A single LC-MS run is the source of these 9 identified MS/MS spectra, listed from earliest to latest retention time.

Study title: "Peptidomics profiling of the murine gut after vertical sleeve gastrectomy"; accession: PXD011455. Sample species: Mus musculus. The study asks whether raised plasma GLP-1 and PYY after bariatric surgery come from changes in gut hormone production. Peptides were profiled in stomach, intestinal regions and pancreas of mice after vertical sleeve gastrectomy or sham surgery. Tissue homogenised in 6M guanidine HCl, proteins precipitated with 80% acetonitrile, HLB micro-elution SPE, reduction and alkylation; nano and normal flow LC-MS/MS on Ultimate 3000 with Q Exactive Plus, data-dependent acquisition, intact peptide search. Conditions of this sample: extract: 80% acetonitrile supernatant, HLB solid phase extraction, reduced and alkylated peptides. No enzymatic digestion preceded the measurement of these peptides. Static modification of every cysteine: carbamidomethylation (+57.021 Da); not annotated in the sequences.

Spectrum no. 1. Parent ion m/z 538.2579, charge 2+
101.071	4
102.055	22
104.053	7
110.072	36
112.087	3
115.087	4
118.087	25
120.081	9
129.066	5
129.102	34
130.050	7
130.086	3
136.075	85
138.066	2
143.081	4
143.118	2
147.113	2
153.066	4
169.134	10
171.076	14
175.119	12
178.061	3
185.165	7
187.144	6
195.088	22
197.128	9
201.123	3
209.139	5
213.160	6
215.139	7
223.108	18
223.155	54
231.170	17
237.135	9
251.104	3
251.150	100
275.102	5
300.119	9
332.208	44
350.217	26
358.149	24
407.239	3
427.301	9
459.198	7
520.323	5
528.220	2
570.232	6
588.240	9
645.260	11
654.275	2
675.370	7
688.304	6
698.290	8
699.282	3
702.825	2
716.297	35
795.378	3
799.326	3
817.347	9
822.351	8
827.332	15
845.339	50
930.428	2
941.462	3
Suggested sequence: GHYTEGAELV
Match confidence: very strong, 98%
Modifications: none; Error: +2.8 ppm; Share of listed intensity explained: 45%; Neutral mass: 1074.501 Da; Residues the ladder does not order: G1-H2
Assignments:
- 102.055: Imm-E
- 110.072: Imm-H
- 118.087: y1
- 136.075: Imm-Y
- 195.088: b2
- 213.160: y2-H2O
- 231.170: y2
- 358.149: b3
- 459.198: b4
- 570.232: b5-H2O
- 588.240: b5
- 645.260: b6
- 688.304: a7
- 698.290: b7-H2O
- 716.297: b7
- 817.347: a8
- 827.332: b8-H2O
- 845.339: b8

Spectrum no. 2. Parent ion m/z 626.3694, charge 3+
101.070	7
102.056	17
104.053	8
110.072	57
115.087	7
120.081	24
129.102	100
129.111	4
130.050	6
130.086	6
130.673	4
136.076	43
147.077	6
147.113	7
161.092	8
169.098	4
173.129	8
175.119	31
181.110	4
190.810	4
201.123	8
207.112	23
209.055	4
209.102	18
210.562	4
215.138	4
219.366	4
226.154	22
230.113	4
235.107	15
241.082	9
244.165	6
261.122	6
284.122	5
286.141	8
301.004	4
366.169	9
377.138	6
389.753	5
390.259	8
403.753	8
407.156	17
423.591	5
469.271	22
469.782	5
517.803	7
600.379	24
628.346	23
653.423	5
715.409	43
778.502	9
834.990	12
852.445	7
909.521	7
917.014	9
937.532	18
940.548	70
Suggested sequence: HAKRVTIMPKDIQLAR
Match confidence: strong, 90%
Modifications: none; Error: +1.8 ppm; Share of listed intensity explained: 41%; Neutral mass: 1876.086 Da; Residues the ladder does not order: H1-A2, K3-I7, I12-A15
Assignments:
- 101.070: Imm-Q
- 104.053: Imm-M
- 110.072: Imm-H
- 129.111: Imm-R
- 175.119: y1
- 181.110: a2
- 209.102: b2
- 403.753: b7^2
- 469.271: b8^2
- 517.803: b9^2
- 600.379: y5
- 715.409: y6
- 834.990: y14^2
- 937.532: b8
- 940.548: y8

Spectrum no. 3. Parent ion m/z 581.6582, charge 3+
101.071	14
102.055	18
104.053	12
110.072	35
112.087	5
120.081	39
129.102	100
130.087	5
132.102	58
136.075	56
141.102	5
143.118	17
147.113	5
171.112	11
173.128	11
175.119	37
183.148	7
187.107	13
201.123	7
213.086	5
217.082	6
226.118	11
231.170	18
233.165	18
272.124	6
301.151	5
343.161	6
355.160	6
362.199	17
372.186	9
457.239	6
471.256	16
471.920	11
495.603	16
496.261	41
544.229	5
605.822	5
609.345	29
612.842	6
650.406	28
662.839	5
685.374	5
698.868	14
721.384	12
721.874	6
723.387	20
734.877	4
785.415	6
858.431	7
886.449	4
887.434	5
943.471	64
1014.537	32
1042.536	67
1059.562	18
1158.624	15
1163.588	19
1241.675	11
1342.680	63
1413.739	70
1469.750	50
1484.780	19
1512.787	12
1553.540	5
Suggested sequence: TRTHINYGVKGDVAVI
Match confidence: very strong, 99%
Modifications: none; Error: +3.0 ppm; Share of listed intensity explained: 44%; Neutral mass: 1741.953 Da; Residues the ladder does not order: T1-H4, K10-D12
Assignments:
- 110.072: Imm-H
- 112.087: Imm-R-NH3
- 132.102: y1
- 136.075: Imm-Y
- 143.118: internal VA-CO
- 171.112: internal VA
- 231.170: y2
- 272.124: internal GDV
- 301.151: internal KGD
- 343.161: internal GDVA
- 362.199: b6^2
- 496.261: b4
- 605.822: b11-NH3^2
- 609.345: b5
- 662.839: b12-H2O^2
- 721.384: b13^2
- 723.387: b6
- 886.449: b7
- 943.471: b8
- 1042.536: b9
- 1342.680: b12
- 1512.787: b14

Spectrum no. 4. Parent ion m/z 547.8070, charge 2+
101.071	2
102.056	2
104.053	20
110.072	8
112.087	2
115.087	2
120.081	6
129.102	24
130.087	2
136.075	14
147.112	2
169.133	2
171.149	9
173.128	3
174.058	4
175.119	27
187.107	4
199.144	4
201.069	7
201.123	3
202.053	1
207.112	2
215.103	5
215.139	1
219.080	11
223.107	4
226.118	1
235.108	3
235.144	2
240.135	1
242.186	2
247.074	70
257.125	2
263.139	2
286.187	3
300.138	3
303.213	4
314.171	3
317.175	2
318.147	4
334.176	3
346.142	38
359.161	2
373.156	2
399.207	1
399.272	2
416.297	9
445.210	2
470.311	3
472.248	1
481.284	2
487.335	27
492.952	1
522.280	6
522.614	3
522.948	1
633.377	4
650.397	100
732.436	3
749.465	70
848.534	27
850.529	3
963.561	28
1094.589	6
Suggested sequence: MDVVYALKR
Match confidence: very strong, 99%
Modifications: none; Error: +3.7 ppm; Share of listed intensity explained: 81%; Neutral mass: 1093.599 Da; Residues the ladder does not order: none
Assignments:
- 104.053: Imm-M
- 112.087: Imm-R-NH3
- 136.075: Imm-Y
- 171.149: internal VV-CO
- 175.119: y1
- 187.107: internal DV-CO
- 199.144: internal VV
- 207.112: internal YA-CO
- 215.103: internal DV
- 219.080: a2
- 235.108: internal YA
- 235.144: internal VY-CO
- 242.186: internal LK
- 247.074: b2
- 263.139: internal VY
- 286.187: y2-NH3
- 303.213: y2
- 314.171: internal DVV
- 318.147: a3
- 334.176: internal VYA
- 346.142: b3
- 399.272: y3-NH3
- 416.297: y3
- 445.210: b4
- 470.311: y4-NH3
- 487.335: y4
- 650.397: y5
- 732.436: y6-NH3
- 749.465: y6
- 848.534: y7
- 963.561: y8

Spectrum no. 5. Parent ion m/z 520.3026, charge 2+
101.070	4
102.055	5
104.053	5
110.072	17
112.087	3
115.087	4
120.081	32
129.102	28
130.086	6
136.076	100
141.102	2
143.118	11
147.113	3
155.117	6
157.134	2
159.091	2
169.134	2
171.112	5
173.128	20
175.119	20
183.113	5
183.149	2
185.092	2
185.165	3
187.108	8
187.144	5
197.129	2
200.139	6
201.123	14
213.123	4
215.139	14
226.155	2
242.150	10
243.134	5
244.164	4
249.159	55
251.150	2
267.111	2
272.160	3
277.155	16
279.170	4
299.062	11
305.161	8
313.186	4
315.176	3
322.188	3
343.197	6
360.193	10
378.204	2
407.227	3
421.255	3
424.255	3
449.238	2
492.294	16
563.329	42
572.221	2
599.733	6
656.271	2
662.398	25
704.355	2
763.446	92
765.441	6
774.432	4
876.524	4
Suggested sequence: YLTVAAVFR
Match confidence: very strong, 99%
Modifications: none; Error: +4.3 ppm; Share of listed intensity explained: 75%; Neutral mass: 1038.591 Da; Residues the ladder does not order: none
Assignments:
- 112.087: Imm-R-NH3
- 120.081: Imm-F
- 136.076: Imm-Y
- 143.118: internal VA-CO
- 171.112: internal VA
- 173.128: internal TV-CO
- 175.119: y1
- 183.113: internal TV-H2O
- 187.144: internal LT-CO
- 197.129: internal LT-H2O
- 201.123: internal TV
- 215.139: internal LT
- 242.150: internal VAA
- 249.159: a2
- 272.160: internal TVA
- 277.155: b2
- 305.161: y2-NH3
- 322.188: y2
- 343.197: internal TVAA
- 360.193: b3-H2O
- 378.204: b3
- 421.255: y3
- 492.294: y4
- 563.329: y5
- 662.398: y6
- 763.446: y7
- 876.524: y8

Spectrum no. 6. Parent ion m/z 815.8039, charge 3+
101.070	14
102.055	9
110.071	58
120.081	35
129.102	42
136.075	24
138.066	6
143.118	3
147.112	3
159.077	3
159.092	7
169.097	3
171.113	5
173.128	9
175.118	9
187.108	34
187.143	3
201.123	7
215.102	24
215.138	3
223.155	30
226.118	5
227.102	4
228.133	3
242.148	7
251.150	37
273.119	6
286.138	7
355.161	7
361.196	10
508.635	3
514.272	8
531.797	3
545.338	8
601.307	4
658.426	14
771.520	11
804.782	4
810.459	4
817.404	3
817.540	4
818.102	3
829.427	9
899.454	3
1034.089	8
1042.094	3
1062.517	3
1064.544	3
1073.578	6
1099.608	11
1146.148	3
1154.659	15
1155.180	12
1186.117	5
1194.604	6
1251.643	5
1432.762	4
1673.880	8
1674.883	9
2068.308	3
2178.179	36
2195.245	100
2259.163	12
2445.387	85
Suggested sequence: HLQLAIRNDEELNKLLGRVTI
Match confidence: strong, 90%
Modifications: none; Error: +1.4 ppm; Share of listed intensity explained: 51%; Neutral mass: 2444.390 Da; Residues the ladder does not order: L4-L12, N13-K14, G17-I21
Assignments:
- 101.070: Imm-Q
- 102.055: Imm-E
- 110.071: Imm-H
- 215.138: y2-H2O
- 223.155: a2
- 251.150: b2
- 361.196: b3-H2O
- 545.338: y5
- 658.426: y6
- 771.520: y7
- 829.427: b14-NH3^2
- 1034.089: y18^2
- 1146.148: y20-NH3^2
- 1154.659: y20^2
- 1432.762: b12
- 1674.883: b14
- 2195.245: y19
- 2445.387: parent

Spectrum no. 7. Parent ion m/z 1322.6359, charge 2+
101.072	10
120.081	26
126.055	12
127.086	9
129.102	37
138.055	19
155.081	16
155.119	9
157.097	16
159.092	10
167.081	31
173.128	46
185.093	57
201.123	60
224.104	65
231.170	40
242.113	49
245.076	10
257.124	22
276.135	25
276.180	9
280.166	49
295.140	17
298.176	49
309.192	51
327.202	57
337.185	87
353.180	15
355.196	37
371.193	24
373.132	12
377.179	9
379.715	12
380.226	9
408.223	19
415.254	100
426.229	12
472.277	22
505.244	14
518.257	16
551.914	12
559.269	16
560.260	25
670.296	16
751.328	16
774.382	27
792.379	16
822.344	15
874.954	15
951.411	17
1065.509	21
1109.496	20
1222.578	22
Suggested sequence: SLSTFQQMWISKQEYDEAGPSIV
Match confidence: strong, 90%
Modifications: none; Error: +1.7 ppm; Share of listed intensity explained: 51%; Neutral mass: 2643.257 Da; Residues the ladder does not order: S1-L2, S3-Q7, M8-W9, S11-A18, P20-S21, I22-V23
Assignments:
- 101.072: Imm-Q
- 120.081: Imm-F
- 159.092: Imm-W
- 173.128: a2
- 201.123: b2
- 224.104: internal GPS-H2O
- 231.170: y2
- 242.113: internal GPS
- 280.166: internal PSI-H2O
- 298.176: internal PSI
- 355.196: internal GPSI
- 371.193: b4-H2O
- 373.132: internal DEAG
- 377.179: internal TFQ
- 415.254: y4
- 472.277: y5
- 518.257: b5-H2O
- 559.269: internal QMWI
- 774.382: b7-H2O
- 792.379: b7
- 1109.496: b9
- 1222.578: b10

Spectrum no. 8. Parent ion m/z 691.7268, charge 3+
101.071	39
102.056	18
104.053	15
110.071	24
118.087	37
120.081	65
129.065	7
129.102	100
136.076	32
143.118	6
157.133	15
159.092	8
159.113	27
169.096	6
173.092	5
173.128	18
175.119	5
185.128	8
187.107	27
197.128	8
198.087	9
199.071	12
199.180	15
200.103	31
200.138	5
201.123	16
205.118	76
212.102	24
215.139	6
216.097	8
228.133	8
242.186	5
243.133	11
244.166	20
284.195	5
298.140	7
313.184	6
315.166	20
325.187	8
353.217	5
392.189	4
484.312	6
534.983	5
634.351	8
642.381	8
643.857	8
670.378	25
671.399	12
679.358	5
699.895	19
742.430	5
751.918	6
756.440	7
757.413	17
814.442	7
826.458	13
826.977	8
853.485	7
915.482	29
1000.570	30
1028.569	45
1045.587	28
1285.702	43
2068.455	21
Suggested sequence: SLARELSGTIKEILGTAQSV
Match confidence: very strong, 99%
Modifications: none; Error: +5.2 ppm; Share of listed intensity explained: 59%; Neutral mass: 2072.159 Da; Residues the ladder does not order: S1-L2, A3-L6, K11-E12, G15-Q18
Assignments:
- 101.071: Imm-Q
- 102.056: Imm-E
- 118.087: y1
- 157.133: internal LA-CO
- 173.092: internal TA
- 173.128: a2
- 185.128: internal LA
- 187.107: y2-H2O
- 197.128: internal TI-H2O
- 198.087: internal QS-H2O
- 200.103: internal AQ
- 201.123: b2
- 205.118: y2
- 215.139: internal TI
- 216.097: internal QS
- 242.186: internal IK
- 243.133: internal EL
- 244.166: a3
- 284.195: internal ILG
- 315.166: y3-H2O
- 484.312: internal IKEI
- 634.351: b12-H2O^2
- 670.378: b6
- 699.895: b13^2
- 756.440: b14^2
- 757.413: b7
- 814.442: b8
- 826.458: b16-H2O^2
- 826.977: b16-NH3^2
- 915.482: b9
- 1000.570: a10
- 1028.569: b10
- 1045.587: y10
- 1285.702: b12

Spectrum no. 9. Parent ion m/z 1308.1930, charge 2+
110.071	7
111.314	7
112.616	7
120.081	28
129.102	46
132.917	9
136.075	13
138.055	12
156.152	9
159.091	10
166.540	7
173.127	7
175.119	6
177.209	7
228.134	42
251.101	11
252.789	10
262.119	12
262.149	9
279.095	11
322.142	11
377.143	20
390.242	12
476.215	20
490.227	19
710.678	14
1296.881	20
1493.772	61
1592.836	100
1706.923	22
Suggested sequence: INFDVTGYIVGANIETYLLEKSR
Match confidence: strong, 90%
Modifications: none; Error: +2.7 ppm; Share of listed intensity explained: 57%; Neutral mass: 2614.371 Da; Residues the ladder does not order: I1-N2, F3-D4, V5-I9, G11-E20
Assignments:
- 120.081: Imm-F
- 136.075: Imm-Y
- 175.119: y1
- 228.134: b2
- 262.119: internal NF
- 262.149: y2
- 377.143: internal NFD
- 390.242: y3
- 490.227: b4
- 1493.772: y13
- 1592.836: y14